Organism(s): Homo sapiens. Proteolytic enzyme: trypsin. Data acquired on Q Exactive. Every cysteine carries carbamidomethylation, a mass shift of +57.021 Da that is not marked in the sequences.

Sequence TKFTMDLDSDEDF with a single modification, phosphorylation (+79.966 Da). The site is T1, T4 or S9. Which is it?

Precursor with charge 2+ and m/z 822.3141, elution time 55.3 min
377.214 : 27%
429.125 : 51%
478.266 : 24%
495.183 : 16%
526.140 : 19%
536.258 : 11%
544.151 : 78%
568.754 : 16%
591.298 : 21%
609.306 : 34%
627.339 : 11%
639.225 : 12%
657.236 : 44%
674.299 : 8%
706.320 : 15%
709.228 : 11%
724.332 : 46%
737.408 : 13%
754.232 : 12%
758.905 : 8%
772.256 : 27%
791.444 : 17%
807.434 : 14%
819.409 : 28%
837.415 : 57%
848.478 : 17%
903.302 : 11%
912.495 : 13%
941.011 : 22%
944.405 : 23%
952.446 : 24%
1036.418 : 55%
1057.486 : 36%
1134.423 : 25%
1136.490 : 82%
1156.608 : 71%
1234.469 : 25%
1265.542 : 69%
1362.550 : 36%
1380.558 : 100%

S9 carries the modification: TKFTMDLDS(ph)DEDF. The observation of b5 at 609.306, b6 at 724.332 and b7 at 837.415 is consistent with S9 and inconsistent with T4. Ion(s) b5 at 609.306, b6 at 724.332 and b7 at 837.415: match for S9, no match for T1.

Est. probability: 99%
Peak assignments: 377.214 b3 | 478.266 b4 | 568.754 b10-98^2 | 591.298 b5-18 | 609.306 b5 | 706.320 b6-18 | 709.228 y6-98 | 724.332 b6 | 819.409 b7-18 | 837.415 b7 | 952.446 b8 | 1136.490 b10-98 | 1234.469 b10 | 1265.542 b11-98 | 1380.558 b12-98